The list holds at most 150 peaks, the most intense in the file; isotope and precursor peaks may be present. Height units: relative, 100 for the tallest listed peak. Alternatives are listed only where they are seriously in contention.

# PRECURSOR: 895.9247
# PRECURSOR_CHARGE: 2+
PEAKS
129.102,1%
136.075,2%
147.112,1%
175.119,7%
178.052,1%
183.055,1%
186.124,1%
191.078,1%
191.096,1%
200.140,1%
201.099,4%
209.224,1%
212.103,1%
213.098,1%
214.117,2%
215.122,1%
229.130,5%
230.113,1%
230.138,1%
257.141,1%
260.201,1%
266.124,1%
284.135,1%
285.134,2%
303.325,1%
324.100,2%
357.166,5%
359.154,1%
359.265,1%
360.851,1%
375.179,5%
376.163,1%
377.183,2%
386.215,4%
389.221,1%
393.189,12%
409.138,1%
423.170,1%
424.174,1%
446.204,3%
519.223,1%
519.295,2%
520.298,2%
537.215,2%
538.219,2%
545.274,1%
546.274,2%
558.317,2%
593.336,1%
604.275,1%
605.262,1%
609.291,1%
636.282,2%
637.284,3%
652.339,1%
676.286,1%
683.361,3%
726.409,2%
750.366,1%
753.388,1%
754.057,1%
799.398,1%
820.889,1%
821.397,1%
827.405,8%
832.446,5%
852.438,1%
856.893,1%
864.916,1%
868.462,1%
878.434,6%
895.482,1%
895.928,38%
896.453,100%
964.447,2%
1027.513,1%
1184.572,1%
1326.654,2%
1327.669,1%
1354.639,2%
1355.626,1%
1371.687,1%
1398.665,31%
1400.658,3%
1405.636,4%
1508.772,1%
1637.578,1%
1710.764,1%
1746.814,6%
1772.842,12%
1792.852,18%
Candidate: TQRPAGTDVTAGGADW[+31.9898]R
P(correct): 0.40
Ion assignments:
m/z 175.119: y1
m/z 393.189: y2
m/z 636.282: y5
m/z 964.447: y9
m/z 1405.636: y14
m/z 230.113: b2
m/z 386.215: b3
m/z 827.405: b8
m/z 1027.513: b10
m/z 1398.665: b15
m/z 375.179: y2-H2O
m/z 376.163: y2-NH3
m/z 212.103: b2-H2O
m/z 895.928: parent^2

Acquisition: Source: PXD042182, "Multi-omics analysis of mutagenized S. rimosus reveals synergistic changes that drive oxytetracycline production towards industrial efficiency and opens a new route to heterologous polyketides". Sample source (organism): Streptomyces rimosus subsp. rimosus. Conditions of this sample: material: cells. Digestion: trypsin. The instrument was Q Exactive HF. Note that fragments of known charge are reported as if singly charged.